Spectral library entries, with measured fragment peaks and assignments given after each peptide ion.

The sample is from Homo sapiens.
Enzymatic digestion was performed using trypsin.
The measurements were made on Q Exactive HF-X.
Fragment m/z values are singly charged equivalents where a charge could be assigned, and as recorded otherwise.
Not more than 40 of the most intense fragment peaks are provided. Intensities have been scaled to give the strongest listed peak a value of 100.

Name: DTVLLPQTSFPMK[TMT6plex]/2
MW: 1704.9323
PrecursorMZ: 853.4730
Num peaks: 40
110.071 33
115.087 5
120.081 18 immonium F
136.076 12
159.092 5
175.119 9
198.124 5 int. PQ-CO
199.071 10 b2-H2O
201.123 5 int. TV
212.103 6
213.160 6 int. VL
217.082 14 b2
226.119 23 int. PQ
230.170 54 whole tag
270.145 5
298.140 82 b3-H2O
316.150 61 b3
327.166 12 int. PQT
330.166 5
343.254 5
376.212 20
376.276 38 y1
396.188 5
429.234 18 b4
507.316 5 y2
530.351 10
537.285 5
543.371 5
558.345 10
604.369 100 y3
674.408 13
689.385 11
751.438 17 y4
838.470 14 y5
939.518 17 y6
1012.485 6
1164.629 45 y8
1208.667 5
1479.784 6
1723.871 9
Confidence: 99%

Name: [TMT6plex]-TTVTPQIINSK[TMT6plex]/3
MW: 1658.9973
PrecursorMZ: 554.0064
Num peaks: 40
101.071 5 immonium Q
102.055 6
104.053 5
110.071 27
115.087 16
120.081 8
136.076 10
175.119 20
226.119 27
230.170 60 whole tag
331.218 5 b1
372.281 5
376.276 35 y1
432.266 10 b2
463.308 21 y2
487.308 6
489.360 8
505.318 5
531.334 25 b3
543.262 7
559.330 7
560.323 8 y3-NH3
577.351 42 y3
588.356 6
614.372 8 b4-H2O
632.382 60 b4
685.481 17
690.435 18 y4
746.438 5
760.379 5
829.499 8 a6
857.494 29 b6
885.560 15
889.567 6
892.418 6
903.562 13
975.547 43
1042.686 100
1158.706 6
1229.744 10
Confidence: 99%

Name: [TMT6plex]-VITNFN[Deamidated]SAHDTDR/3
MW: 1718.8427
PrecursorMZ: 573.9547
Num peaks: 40
110.071 64 immonium H
120.081 50 immonium F
136.076 7
158.093 8 y1-NH3
175.119 54 y1
213.171 6
216.098 6 int. TN
230.170 52 whole tag
253.094 16 int. HD
301.244 14 a1
329.238 28 b1
345.197 11
376.276 22
391.194 25 y3
442.323 28 b2
444.266 8
445.269 12
473.329 30
506.221 24 y4
525.361 8 b3-H2O
543.372 18 b3
560.315 8
587.324 6
643.280 45 y5
644.346 15
657.415 28 b4
673.380 6
674.383 7
714.316 7 y6
757.430 10
801.349 18 y7
802.441 13
872.504 6
916.376 8 y8
919.512 9 b6
990.510 6
991.515 14
991.588 8
1146.634 100
1719.554 67
Confidence: 99%